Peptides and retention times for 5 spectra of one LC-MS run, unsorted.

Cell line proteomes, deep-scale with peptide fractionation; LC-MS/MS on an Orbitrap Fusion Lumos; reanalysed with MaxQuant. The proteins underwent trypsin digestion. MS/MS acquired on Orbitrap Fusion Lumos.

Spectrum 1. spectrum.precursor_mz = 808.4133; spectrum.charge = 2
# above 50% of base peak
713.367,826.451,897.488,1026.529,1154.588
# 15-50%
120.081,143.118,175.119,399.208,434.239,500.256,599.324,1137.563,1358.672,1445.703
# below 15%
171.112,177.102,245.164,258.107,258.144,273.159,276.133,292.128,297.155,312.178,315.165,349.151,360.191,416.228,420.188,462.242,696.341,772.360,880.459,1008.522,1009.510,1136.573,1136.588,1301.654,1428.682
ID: GLSGFQEALNVTSHR
Probability: 99%
Runners-up: none close
Marked peaks: 120.081 [F immonium], 143.118 [a2], 171.112 [b2], 175.119 [y1], 258.107 [int QE], 258.144 [b3], 276.133 [int FQ], 292.128 [int SGF], 297.155 [b4-18], 312.178 [y2], 315.165 [b4], 399.208 [y3], 420.188 [int SGFQ], 500.256 [y4], 599.324 [y5], 696.341 [y6-17], 713.367 [y6], 772.360 [b8-18], 826.451 [y7], 880.459 [y8-17], 897.488 [y8], 1008.522 [y9-18], 1009.510 [y9-17], 1026.529 [y9], 1137.563 [y10-17], 1154.588 [y10], 1301.654 [y11], 1358.672 [y12], 1428.682 [y13-17], 1445.703 [y13]
Eluted at 10.4 min

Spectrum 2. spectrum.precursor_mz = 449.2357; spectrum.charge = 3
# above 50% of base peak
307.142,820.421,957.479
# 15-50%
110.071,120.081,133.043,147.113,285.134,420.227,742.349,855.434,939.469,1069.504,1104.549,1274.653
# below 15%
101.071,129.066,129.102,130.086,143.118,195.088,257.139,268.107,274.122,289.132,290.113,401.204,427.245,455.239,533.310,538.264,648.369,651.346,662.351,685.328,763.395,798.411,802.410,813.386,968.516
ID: AGLFHGTELLC[+57.0215]K
Probability: 99%
Runners-up: none close
Marked peaks: 101.071 [a2], 110.071 [H immonium], 120.081 [F immonium], 129.066 [b2], 129.102 [y1-18], 130.086 [y1-17], 133.043 [C(cam) immonium], 147.113 [y1], 195.088 [int HG], 257.139 [int FH-28], 274.122 [int LC[+57.0215]], 285.134 [int FH], 289.132 [y2-18], 290.113 [y2-17], 307.142 [y2], 401.204 [int GTEL], 420.227 [y3], 455.239 [int GLFH], 533.310 [y4], 662.351 [y5], 763.395 [y6], 802.410 [y7-18], 813.386 [b8], 820.421 [y7], 939.469 [y8-18], 957.479 [y8], 1104.549 [y9], 1274.653 [y11]
Eluted at 9.7 min

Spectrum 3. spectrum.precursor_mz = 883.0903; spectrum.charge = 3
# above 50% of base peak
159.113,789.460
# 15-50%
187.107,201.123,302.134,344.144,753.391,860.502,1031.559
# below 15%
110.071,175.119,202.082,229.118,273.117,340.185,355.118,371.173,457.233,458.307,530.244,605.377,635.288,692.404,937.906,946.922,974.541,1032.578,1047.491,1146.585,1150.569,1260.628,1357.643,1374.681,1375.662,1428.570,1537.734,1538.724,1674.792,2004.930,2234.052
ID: SVDLDLLC[+57.0215]GHYNNDGNAPSFGLLR
Probability: 99%
Runners-up: none close
Marked peaks: 110.071 [H immonium], 159.113 [a2], 175.119 [y1], 187.107 [b2], 201.123 [int DL-28], 229.118 [int DL], 302.134 [b3], 344.144 [int DLD], 355.118 [int C[+57.0215]GH], 458.307 [y4], 530.244 [b5], 605.377 [y5], 692.404 [y6], 789.460 [y7], 860.502 [y8], 937.906 [y17-17(2+)], 974.541 [y9], 1031.559 [y10], 1146.585 [y11], 1260.628 [y12], 1357.643 [y13-17], 1374.681 [y13], 1537.734 [y14], 1674.792 [y15], 2004.930 [y18]
Eluted at 15.0 min

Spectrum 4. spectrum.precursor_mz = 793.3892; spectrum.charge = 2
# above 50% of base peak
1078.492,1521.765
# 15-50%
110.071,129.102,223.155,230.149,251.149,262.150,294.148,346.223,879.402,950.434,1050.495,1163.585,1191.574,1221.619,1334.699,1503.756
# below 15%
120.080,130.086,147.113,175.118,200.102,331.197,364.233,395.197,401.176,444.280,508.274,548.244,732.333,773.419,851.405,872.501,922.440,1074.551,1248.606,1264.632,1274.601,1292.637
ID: ERDFPSFAQLTM[+15.9949]K
Probability: 98%
Runners-up: none close
Marked peaks: 120.080 [F immonium], 129.102 [y1-18], 130.086 [y1-17], 147.113 [y1], 230.149 [y2-64], 294.148 [y2], 331.197 [y3-64], 395.197 [y3], 401.176 [b3], 444.280 [y4-64], 508.274 [y4], 548.244 [b4], 732.333 [b6], 851.405 [a7], 879.402 [b7], 922.440 [a8], 950.434 [b8], 1050.495 [a9], 1078.492 [b9], 1163.585 [a10], 1191.574 [b10], 1264.632 [a11], 1274.601 [b11-18], 1292.637 [b11]
Eluted at 10.7 min

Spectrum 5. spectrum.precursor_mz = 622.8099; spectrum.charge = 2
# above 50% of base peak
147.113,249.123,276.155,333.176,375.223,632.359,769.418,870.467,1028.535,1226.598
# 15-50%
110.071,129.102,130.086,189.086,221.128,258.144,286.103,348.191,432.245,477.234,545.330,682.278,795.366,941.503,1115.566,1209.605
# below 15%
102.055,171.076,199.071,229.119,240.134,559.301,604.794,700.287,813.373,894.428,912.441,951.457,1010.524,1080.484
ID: ESSATHSLVGEK
Probability: 99%
Runners-up: none close
Marked peaks: 102.055 [a1], 110.071 [H immonium], 129.102 [y1-18], 130.086 [y1-17], 147.113 [y1], 189.086 [a2], 199.071 [b2-18], 258.144 [y2-18], 276.155 [y2], 286.103 [b3-18], 333.176 [y3], 432.245 [y4], 545.330 [y5], 632.359 [y6], 682.278 [b7-18], 700.287 [b7], 769.418 [y7], 795.366 [b8-18], 813.373 [b8], 870.467 [y8], 894.428 [b9-18], 912.441 [b9], 941.503 [y9], 951.457 [b10-18], 1010.524 [y10-18], 1028.535 [y10], 1080.484 [b11-18], 1115.566 [y11]
Eluted at 3.7 min